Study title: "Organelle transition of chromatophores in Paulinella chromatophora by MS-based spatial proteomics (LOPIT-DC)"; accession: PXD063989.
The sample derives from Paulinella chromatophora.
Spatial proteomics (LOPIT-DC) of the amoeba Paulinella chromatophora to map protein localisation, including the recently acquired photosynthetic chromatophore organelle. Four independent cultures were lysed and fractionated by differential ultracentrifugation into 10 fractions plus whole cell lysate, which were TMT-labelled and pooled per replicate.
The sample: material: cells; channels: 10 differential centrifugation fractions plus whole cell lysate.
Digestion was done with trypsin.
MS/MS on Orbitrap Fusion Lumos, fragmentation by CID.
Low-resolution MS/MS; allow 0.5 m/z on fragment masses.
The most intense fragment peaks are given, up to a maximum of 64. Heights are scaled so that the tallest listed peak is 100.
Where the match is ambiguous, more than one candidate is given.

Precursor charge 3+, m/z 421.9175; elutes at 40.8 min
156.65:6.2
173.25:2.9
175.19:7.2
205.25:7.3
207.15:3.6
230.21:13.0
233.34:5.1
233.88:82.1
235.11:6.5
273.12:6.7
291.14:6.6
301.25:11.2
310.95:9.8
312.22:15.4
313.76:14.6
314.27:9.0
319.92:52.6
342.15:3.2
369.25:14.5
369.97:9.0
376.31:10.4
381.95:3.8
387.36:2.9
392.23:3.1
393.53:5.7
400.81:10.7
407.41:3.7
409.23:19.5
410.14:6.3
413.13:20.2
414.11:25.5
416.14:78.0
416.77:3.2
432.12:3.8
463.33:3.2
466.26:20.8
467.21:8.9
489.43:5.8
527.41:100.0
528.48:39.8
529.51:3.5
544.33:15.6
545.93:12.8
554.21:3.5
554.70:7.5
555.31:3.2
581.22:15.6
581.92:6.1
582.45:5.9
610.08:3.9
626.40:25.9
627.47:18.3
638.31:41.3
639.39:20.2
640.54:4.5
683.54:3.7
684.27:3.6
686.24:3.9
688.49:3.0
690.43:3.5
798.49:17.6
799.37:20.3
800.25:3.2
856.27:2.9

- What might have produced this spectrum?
  [TMT6plex]-LALVGDGPHR
Confidence: confident

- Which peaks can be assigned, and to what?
  175.19  y1
312.22  y2
409.23  y3
466.26  y4
233.88  y4++
581.22  y5
291.14  y5++
638.31  y6
319.92  y6++
369.25  y7++
527.41  b3
626.40  b4
313.76  b4++
683.54  b5
798.49  b6
392.23  y3-NH3
416.14  precursor-H2O+++
410.14  y3 iso1
467.21  y4 iso1
528.48  b3 iso1
639.39  y6 iso1

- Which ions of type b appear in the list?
  b3, b4, b5 and b6.

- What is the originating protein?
  SqdX (PCC_0430, B1X4K0), residues 230 to 239.

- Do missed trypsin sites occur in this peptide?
  No, none.